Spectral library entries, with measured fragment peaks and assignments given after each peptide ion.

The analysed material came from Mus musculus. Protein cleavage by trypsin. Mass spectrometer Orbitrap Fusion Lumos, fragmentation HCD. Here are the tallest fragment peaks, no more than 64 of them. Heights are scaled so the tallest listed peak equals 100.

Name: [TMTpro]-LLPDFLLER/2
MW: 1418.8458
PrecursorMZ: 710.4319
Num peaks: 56
102.055 5 Imm-E
104.107 7
108.991 4
110.071 8
114.106 4
114.523 4
120.081 23 Imm-F
135.320 5
136.156 4
140.672 5
145.441 5
175.119 41 y1
178.053 10
178.256 67
178.266 54
184.073 9
199.089 6
210.025 9
215.140 5
226.826 6
230.171 22
248.195 9
284.125 9
292.935 6
305.215 25 intact tag
348.258 10
360.155 12 internal PDF
382.496 6
388.287 8
390.304 13 a1
417.249 8 y3
418.299 47 b1
429.243 8
445.769 8
450.321 9
451.320 28
473.243 9 internal LPDF
499.246 7
531.384 28 b2
603.874 8
677.399 100 y5
692.403 12
743.463 37 b4
798.908 7
877.985 7
889.476 34 y7
890.533 14 b5
1002.566 21 y8
1003.619 20 b6
1190.700 12
1245.703 10
1247.708 9
1259.718 38
1262.730 73
1263.731 75
1265.734 43
Match probability: 99%

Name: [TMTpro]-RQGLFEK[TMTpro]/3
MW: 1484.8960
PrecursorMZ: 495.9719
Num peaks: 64
110.071 9
120.081 16 Imm-F
175.119 4
178.255 5
178.265 6
212.103 15
230.171 16
271.175 4
286.678 6 b2-NH3 2+
305.215 15 intact tag
311.173 6
315.189 4 b3-NH3 2+
362.725 6
376.288 5
376.723 27
388.289 6
404.283 21
412.259 10
420.005 6
426.257 10
451.321 33 y1
461.317 4 b1
504.303 4
513.346 7
518.300 7 b6 2+
522.358 21
527.305 20
541.343 28
580.363 15 y2
591.349 6
628.875 15
629.371 25 b3-NH3
634.336 4
635.443 16
655.377 4
656.383 12
663.389 30
663.889 31
664.895 72
665.396 100
678.892 5
680.896 5
727.433 12 y3
742.454 12 b4-NH3
830.492 6
831.496 7
833.505 7
1035.597 6 b6
1053.601 5
1100.619 5
1154.629 6
1155.642 7
1158.649 4
1165.635 16
1167.636 8
1169.654 9
1171.654 37
1173.660 37
1175.673 23
1177.669 22
1197.642 5
1199.650 13
1201.657 10
1204.676 5
Match probability: 99%

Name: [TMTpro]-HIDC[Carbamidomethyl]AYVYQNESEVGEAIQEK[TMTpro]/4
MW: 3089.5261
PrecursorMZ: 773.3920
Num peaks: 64
101.071 7 Imm-Q
102.055 10 Imm-E
136.076 21 Imm-Y
178.263 22
187.072 13 internal GE
199.072 10 internal ES-H2O
217.082 8 internal ES
230.171 15
232.177 7
241.082 8
242.150 7 internal IQ
244.094 14 internal NE
258.109 16 internal QE
292.130 13 internal YQ
305.215 13 intact tag
313.114 7
335.697 16 b3 2+
345.710 25 y3-H2O 2+
370.208 7
372.151 8 internal QNE
401.715 9
404.283 8
405.726 27
415.712 26 b4 2+
418.299 8
437.233 8
442.275 20 b1
451.231 90 b5 2+
451.321 81 y1
518.764 35
532.762 100 b6 2+
555.358 12 b2
562.353 14 y2-H2O
566.605 10
568.299 13
580.364 71 y2
582.297 82 b7 2+
663.828 20 b8 2+
670.386 19 b3
690.412 14 y3-H2O
691.397 39 y3-NH3
708.423 68 y3
727.858 23 b9 2+
741.920 14
752.043 72
784.880 12 b10 2+
821.508 28 y4
824.379 9
830.416 7 b4
849.400 22 b11 2+
883.912 10 b12-H2O 2+
892.546 11 y5
901.452 27 b5
948.429 8 b13-H2O 2+
956.476 8
1036.524 7 a6
1047.493 10
1049.502 21
1064.516 37 b6
1078.605 14 y7
1082.494 10
1163.586 55 b7
1326.651 21 b8
1454.707 9 b9
Match probability: 99%

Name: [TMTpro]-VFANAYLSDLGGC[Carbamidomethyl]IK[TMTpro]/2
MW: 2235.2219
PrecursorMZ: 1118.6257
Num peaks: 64
120.081 13 Imm-F
136.075 15 Imm-Y
138.055 14
169.097 24
170.461 7
175.157 8
178.256 100
178.266 99
201.123 13
230.170 56
240.135 13
267.824 8
277.118 12
284.125 10
286.875 9
305.214 68 intact tag
308.491 8
322.102 10
323.225 35
349.597 9
358.172 10
360.197 9
362.237 20
376.288 46 a1
376.641 9
378.896 9
388.287 10
404.282 65 b1
417.147 9
424.288 13
433.308 18 y1-H2O
442.781 16
451.320 90 y1
451.786 11
452.283 35
461.307 13
478.297 16
522.358 14
551.351 36 b2
564.405 27 y2
574.390 27
592.372 18
594.395 11 a3
609.389 13
622.389 30 b3
682.411 20
687.474 22
705.431 19
708.399 18
736.432 31 b4
737.940 12
741.455 13
781.467 25
807.468 45 b5
838.476 34 y5
896.462 15
951.558 24 y6
970.532 24 b6
1009.550 12
1043.624 12
1060.624 13
1137.602 13
1153.617 11 y8
1266.708 13 y9
Match probability: 99%